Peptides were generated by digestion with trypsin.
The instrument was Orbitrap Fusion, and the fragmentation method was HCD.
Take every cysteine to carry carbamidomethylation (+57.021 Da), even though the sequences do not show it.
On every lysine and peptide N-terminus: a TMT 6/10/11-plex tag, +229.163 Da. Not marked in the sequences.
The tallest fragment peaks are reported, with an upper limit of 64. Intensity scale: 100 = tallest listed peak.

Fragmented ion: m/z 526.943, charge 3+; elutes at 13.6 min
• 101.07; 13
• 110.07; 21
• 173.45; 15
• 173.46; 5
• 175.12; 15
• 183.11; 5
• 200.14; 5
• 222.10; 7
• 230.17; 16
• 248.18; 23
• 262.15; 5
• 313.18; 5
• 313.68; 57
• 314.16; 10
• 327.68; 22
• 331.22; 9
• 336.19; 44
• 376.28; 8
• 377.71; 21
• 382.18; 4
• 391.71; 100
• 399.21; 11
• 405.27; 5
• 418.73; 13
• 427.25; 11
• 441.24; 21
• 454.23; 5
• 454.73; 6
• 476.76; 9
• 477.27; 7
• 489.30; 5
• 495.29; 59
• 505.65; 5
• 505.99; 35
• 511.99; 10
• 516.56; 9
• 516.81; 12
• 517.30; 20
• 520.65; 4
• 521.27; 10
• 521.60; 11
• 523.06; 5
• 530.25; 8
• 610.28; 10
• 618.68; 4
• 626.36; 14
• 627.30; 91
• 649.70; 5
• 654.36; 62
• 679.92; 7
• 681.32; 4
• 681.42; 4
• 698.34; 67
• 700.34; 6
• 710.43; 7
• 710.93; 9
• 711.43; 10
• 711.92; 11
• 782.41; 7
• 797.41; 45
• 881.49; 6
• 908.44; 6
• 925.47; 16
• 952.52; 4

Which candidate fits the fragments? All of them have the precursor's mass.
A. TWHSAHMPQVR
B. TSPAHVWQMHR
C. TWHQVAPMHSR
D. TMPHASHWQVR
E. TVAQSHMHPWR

C, sequence TWHQVAPMHSR. A count of matched b and y ions gives 6 for A, 2 for B, 19 for C, 2 for D and 3 for E.

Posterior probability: 99%
Assigned peaks: y1 175.12 | y2 262.15 | y3 399.21 | y4 530.25 | y5 627.30 | y5++ 314.16 | y6 698.34 | y7 797.41 | y8 925.47 | b1 331.22 | b2 517.30 | b3 654.36 | b3++ 327.68 | b4 782.41 | b4++ 391.71 | b5 881.49 | b5++ 441.24 | b6 952.52 | b6++ 476.76 | y3-NH3 382.18 | y5-NH3 610.28 | y8-NH3 908.44 | y8-H2O++ 454.23 | y8-NH3++ 454.73 | a2 489.30 | a3 626.36 | precursor-NH3+++ 521.27 | Imm-Q 101.07 | Imm-H 110.07 | tag ion 230.17 | precursor-NH3+++ iso1 521.60